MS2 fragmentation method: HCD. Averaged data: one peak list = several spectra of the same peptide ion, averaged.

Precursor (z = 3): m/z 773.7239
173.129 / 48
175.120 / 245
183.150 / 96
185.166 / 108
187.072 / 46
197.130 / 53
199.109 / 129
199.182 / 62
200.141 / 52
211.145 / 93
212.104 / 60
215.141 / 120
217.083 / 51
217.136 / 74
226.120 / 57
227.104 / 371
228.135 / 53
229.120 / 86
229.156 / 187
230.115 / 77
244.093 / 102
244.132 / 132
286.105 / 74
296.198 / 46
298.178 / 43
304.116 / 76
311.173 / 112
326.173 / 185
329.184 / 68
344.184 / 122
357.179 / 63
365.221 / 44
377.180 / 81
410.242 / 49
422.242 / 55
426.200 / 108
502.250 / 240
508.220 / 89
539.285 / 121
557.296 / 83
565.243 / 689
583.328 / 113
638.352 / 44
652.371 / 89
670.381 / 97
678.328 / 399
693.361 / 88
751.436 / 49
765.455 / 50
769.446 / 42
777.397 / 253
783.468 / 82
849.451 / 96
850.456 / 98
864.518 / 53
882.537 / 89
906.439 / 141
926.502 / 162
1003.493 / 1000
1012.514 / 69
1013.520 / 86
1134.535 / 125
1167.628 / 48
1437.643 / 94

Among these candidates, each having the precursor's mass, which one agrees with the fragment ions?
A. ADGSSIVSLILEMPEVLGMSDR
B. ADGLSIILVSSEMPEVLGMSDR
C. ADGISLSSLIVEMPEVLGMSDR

Candidate B.

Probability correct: 99%
Assignments: {"175.12": "y1", "187.07": "b2", "199.11": "int. PE-CO", "217.08": "int. SE", "227.10": "int. PE", "229.12": "int. EV", "244.09": "b3", "286.11": "int. SSE-H2O", "304.12": "int. SSE", "326.17": "int. PEV", "329.18": "a4", "357.18": "b4", "377.18": "y3", "426.20": "b5-H2O", "502.25": "y9++", "508.22": "y4", "539.29": "b6-H2O", "557.30": "b6", "565.24": "y5", "652.37": "b7-H2O", "670.38": "b7", "678.33": "y6", "765.46": "b8-H2O", "777.40": "y7", "783.47": "b8", "864.52": "b9-H2O", "882.54": "b9", "906.44": "y8", "1003.49": "y9", "1134.54": "y10", "1167.63": "b12-H2O", "1437.64": "y13"}